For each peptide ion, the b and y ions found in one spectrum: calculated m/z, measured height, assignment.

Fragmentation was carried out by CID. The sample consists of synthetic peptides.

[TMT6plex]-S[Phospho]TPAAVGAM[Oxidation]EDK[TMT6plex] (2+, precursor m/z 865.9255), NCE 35
376.276 70 y1
397.169 19 b1
491.303 16 y2
497.757 3 y7 2+
498.216 11 b2
568.795 7 y9 2+
595.269 4 b3
617.321 4 y10 2+
620.345 10 y3
666.306 18 b4
667.845 2 y11 2+
737.343 28 b5
767.381 25 y4
836.412 84 b6
838.418 11 y5
893.433 5 b7
895.439 90 y6
964.470 13 b8
994.508 38 y7
1065.545 20 y8
1111.506 3 b9
1136.582 6 y9
1233.635 100 y10
1240.548 9 b10
1334.682 52 y11
1355.575 51 b11

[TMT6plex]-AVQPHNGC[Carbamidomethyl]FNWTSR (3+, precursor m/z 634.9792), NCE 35
262.151 4 y2
301.207 6 b1
332.164 2 y5 2+
363.199 8 y3
381.727 29 b5 2+
400.276 20 b2
405.698 1 y6 2+
438.748 31 b6 2+
467.259 17 b7 2+
485.714 5 y7 2+
514.224 3 y8 2+
528.334 100 b3
547.274 15 b8 2+
549.278 12 y4
571.246 13 y9 2+
620.808 37 b9 2+
625.387 11 b4
639.775 3 y10 2+
663.321 16 y5
677.830 20 b10 2+
688.302 24 y11 2+
752.331 2 y12 2+
762.446 16 b5
770.870 15 b11 2+
801.865 5 y13 2+
810.389 19 y6
821.393 4 b12 2+
864.909 17 b13 2+
876.489 1 b6
933.510 1 b7
970.420 10 y7
1027.441 37 y8
1141.484 33 y9
1278.543 2 y10
1375.596 1 y11

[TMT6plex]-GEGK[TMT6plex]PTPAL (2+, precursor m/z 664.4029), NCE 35
287.192 4 b1
300.192 14 y3
416.234 59 b2
464.287 4 b5 2+
473.256 5 b3
498.292 6 y5
514.811 58 b6 2+
521.311 1 y8 2+
563.337 7 b7 2+
598.856 100 b8 2+
830.514 28 b4
855.550 4 y6
912.572 21 y7
1028.614 13 b6
1041.614 4 y8

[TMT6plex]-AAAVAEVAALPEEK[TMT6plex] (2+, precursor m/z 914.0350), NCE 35
301.207 3 b1
372.244 8 b2
376.276 7 y1
443.282 17 b3
505.318 8 y2
542.350 21 b4
543.324 4 y8 2+
613.387 14 b5
634.361 2 y3
731.414 100 y4
742.430 36 b6
841.498 45 b7
844.498 26 y5
983.572 52 b9
986.572 29 y7
1085.640 15 y8
1096.656 33 b10
1214.683 10 y9
1285.720 17 y10
1384.788 5 y11
1451.794 1 b13
1455.826 3 y12
1526.863 2 y13

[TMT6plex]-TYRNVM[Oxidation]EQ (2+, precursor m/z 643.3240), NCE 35
276.119 4 y2
331.218 2 b1
382.716 3 b4 2+
396.687 4 y6 2+
423.154 4 y3
432.250 7 b5 2+
478.219 7 y7 2+
494.281 7 b2
505.768 13 b6 2+
522.223 9 y4
570.289 100 b7 2+
636.266 8 y5
650.382 4 b3
764.425 4 b4
792.367 2 y6
863.494 7 b5
955.430 4 y7
1010.529 7 b6
1139.572 4 b7